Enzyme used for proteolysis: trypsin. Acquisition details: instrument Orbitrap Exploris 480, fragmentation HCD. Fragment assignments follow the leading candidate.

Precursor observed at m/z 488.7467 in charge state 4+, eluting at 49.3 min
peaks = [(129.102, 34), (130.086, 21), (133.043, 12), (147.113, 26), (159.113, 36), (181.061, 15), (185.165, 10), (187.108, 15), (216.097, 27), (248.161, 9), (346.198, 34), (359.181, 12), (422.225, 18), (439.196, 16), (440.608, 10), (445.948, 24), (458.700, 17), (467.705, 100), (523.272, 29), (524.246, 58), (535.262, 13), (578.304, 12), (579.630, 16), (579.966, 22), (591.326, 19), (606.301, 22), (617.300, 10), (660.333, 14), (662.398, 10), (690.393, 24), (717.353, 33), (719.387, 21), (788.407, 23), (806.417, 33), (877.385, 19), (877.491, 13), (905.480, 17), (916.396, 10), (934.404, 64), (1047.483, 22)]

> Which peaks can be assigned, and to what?
147.113  y1+ +K
248.161  y2+ +T
422.225  y4+ +SS
523.272  y5+ +T
660.333  y6+ +H
717.353  y7+ +G
359.181  y7++
877.385  y8+ +C[Carbamidomethyl]
439.196  y8++
934.404  y9+ +G
467.705  y9++
1047.483  y10+ +L
524.246  y10++
617.300  y12++ +SV
579.630  y16+++
216.097  b2+ +SQ
535.262  b4+ +YR
606.301  b5+ +A
719.387  b6+ +L
806.417  b7+ +S
905.480  b8+ +V
129.102  y1-H2O+
130.086  y1-NH3+
916.396  y9-H2O+
458.700  y9-H2O++
788.407  b7-H2O+
578.304  a5+
877.491  a8+
159.113  internal SV-CO
187.108  internal SV
133.043  imm. C(cam)
579.966  y16+++ M+1

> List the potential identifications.
SQYRALSVLGC[Carbamidomethyl]GHTSSTK - firm

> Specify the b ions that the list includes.
b2, b4, b5, b6, b7 and b8.

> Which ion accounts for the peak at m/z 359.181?
Peak at m/z 359.181, assigned y7++: the last 7 residues (GHTSSTK), charge 2+.